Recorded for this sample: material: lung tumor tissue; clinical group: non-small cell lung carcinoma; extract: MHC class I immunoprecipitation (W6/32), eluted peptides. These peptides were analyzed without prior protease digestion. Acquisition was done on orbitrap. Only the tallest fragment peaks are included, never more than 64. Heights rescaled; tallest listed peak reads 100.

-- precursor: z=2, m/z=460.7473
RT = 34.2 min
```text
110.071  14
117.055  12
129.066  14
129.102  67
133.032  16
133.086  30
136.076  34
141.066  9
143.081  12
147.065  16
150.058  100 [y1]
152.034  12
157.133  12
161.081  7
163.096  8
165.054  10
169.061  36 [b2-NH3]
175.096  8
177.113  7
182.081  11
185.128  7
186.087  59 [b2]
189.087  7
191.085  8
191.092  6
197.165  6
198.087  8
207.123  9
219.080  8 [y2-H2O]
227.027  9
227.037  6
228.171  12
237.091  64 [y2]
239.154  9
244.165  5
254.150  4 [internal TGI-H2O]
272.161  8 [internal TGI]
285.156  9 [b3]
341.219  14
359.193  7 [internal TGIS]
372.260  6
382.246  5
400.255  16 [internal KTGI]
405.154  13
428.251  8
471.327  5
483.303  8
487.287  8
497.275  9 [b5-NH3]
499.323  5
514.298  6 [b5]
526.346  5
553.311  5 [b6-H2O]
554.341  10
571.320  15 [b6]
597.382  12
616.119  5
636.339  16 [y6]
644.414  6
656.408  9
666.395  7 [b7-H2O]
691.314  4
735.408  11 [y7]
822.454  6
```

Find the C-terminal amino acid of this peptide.
M = methionine.

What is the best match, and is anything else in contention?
{"GQVKTGISM": "99%"}

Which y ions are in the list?
y1, y2, y6 and y7.

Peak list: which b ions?
b2, b3, b5 and b6.

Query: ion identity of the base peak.
m/z 150.058 is labelled y1, which refers to the last residue (M), charge 1+.

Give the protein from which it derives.
Zinc finger protein 507 (ZNF507, Q8TCN5), residues 577 to 585.